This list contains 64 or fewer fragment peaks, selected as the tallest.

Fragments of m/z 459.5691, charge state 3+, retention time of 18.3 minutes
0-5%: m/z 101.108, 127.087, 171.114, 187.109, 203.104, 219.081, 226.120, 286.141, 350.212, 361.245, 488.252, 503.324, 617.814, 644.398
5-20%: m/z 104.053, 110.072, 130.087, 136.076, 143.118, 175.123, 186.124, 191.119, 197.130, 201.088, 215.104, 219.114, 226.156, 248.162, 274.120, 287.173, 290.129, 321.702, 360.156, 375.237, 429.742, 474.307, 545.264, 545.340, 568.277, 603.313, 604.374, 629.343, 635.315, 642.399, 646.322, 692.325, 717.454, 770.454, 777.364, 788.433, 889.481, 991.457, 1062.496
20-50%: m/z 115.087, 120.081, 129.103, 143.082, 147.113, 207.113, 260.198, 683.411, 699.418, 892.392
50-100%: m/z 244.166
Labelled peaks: 101.11 is imm. K, 104.05 is imm. M, 115.09 is a2, 120.08 is imm. F, 129.10 is y1-18, 130.09 is y1-17, 143.08 is b2, 147.11 is y1, 226.16 is y2-18, 244.17 is y2, 286.14 is int(AVD), 287.17 is int(TGK), 360.16 is int(PFD), 488.25 is y4-18, 568.28 is y10^2, 603.31 is y5, 617.81 is y11^2, 788.43 is y7, 889.48 is y8
Match: AAVDMTGKPFDPK - almost certain
Mods: none
Chemical formula: C61H97N15O19S
Share of listed intensity explained: 47%
Bonds covered: 7 of 12
Protein match: Formate dehydrogenase, alpha subunit, selenocysteine-containing (fdnG-2, Q728X0)
Location: 774-786

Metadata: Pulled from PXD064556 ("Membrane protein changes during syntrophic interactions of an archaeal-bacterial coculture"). The study's record names Nitratidesulfovibrio vulgaris str. Hildenborough and Methanococcus maripaludis S2. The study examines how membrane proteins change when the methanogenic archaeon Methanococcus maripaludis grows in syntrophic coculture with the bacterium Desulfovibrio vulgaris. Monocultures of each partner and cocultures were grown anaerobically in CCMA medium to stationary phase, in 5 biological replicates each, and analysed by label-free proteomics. The sample: material: whole cells; medium: CCMA medium, anaerobic, 37 °C; time: stationary phase. Proteolysis was carried out with trypsin. Fragmentation was carried out by HCD, with Orbitrap Exploris 480 as the instrument.